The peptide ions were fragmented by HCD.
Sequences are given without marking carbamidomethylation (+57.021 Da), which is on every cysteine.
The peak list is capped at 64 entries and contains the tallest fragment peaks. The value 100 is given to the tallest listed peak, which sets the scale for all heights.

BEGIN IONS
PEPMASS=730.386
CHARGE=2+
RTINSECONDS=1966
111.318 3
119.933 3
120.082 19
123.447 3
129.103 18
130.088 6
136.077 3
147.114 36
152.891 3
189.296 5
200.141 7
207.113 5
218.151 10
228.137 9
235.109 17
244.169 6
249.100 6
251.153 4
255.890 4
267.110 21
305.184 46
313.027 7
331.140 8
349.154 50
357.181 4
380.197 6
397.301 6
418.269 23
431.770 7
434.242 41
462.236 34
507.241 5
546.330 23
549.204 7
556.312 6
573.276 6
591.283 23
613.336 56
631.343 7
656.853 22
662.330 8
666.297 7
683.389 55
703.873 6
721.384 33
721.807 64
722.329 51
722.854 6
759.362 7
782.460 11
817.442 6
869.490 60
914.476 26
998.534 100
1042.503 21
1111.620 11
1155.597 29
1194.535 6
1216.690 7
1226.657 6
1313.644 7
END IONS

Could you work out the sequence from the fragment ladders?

Precursor (2+) at m/z 730.386: neutral mass 1458.757 Da.

In the y series, reading runs from the C-terminus and begins at water plus a proton (19.018):
y1 147.114: +128.096 = K
y2 218.151: +71.037 = A
y3 305.184: +87.033 = S
y4 418.269: +113.085 = L/I
y5 546.330: +128.061 = Q
y6 683.389: +137.059 = H
y7 782.460: +99.071 = V
y8 869.490: +87.030 = S
y9 998.534: +129.044 = E
y10 1111.620: +113.086 = L/I
Taking the last y ion from MH+ leaves 348.14 = an unassigned stretch

b series read N-terminus first; origin at a proton (1.007):
b2 235.109: +234.102 = a gap that fits A + Y, or F + S, or H + P (order open)
b3 349.154: +114.045 = N
b4 462.236: +113.082 = L/I
b5 591.283: +129.047 = E
b? 1042.503: +451.220 = an unassigned stretch
b? 1155.597: +113.094 = L/I
Beyond the last b ion, up to the whole peptide (MH+, less water): 286.16 = an unassigned stretch

Putting the steps together: [234.102 Da]NLESVHQLSAK. This is not a full sequence. Each L may be isoleucine.

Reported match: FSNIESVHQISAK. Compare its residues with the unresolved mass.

FS accounts for the 234.102 gap (calc. 234.100).
Calculated mass 1458.747 Da; observed 1458.757 Da.

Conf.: 0.99
Peak labels: 147.114 [y1], 218.151 [y2], 305.184 [y3], 418.269 [y4], 546.330 [y5], 683.389 [y6], 782.460 [y7], 869.490 [y8], 998.534 [y9], 1111.620 [y10], 556.312 [y10²⁺], 613.336 [y11²⁺], 656.853 [y12²⁺], 235.109 [b2], 349.154 [b3], 462.236 [b4], 591.283 [b5], 1042.503 [b9], 1155.597 [b10], 129.103 [y1-H2O], 130.088 [y1-NH3], 200.141 [y2-H2O], 331.140 [b3-H2O], 573.276 [b5-H2O], 207.113 [a2], 434.242 [a4], 721.384 [precursor-H2O²⁺], 228.137 [NI internal], 357.181 [NIE internal], 120.082 [imm(F)]